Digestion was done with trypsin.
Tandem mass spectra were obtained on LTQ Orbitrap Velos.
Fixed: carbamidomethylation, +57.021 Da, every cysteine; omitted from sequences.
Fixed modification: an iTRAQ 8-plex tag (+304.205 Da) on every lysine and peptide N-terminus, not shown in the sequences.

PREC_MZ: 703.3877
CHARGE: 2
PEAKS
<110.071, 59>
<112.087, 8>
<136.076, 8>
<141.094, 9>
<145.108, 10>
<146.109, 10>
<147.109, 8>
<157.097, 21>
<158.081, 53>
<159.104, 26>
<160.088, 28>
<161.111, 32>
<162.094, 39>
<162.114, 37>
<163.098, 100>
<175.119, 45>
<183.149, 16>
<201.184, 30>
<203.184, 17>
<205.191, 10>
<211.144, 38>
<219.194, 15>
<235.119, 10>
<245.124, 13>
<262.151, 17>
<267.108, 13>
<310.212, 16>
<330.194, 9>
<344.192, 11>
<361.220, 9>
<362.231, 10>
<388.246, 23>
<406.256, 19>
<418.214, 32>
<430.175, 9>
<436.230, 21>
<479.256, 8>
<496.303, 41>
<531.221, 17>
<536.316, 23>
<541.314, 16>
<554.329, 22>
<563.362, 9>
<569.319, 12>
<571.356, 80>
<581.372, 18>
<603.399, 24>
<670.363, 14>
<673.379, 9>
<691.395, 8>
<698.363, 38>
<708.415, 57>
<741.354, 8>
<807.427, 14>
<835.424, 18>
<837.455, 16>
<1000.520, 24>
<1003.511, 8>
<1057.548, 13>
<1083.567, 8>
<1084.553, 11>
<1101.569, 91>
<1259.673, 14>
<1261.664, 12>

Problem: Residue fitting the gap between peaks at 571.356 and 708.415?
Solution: For a gap of 137.059, the match is histidine (H), with residue mass 137.059.

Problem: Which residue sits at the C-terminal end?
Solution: Arginine, R.

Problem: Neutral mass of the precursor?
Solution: 1404.761 Da, from (m/z − 1.00728) × 2.

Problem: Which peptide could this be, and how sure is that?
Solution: TYEHPLVSR 0.99

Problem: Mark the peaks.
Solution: 110.071 (immonium H), 112.087 (immonium R-17), 136.076 (immonium Y), 175.119 (y1), 245.124 (y2-17), 262.151 (y2), 310.212 (internal PLV), 344.192 (y3-17), 361.220 (y3), 406.256 (b1), 418.214 (b4^2), 430.175 (internal YEH), 554.329 (y5-17), 569.319 (b2), 571.356 (y5), 670.363 (a3), 691.395 (y6-17), 698.363 (b3), 708.415 (y6), 807.427 (a4), 835.424 (b4), 837.455 (y7), 1000.520 (y8)

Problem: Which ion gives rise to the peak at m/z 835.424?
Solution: That's b4 at m/z 835.424, in other words the first 4 residues (TYEH), charge 1+.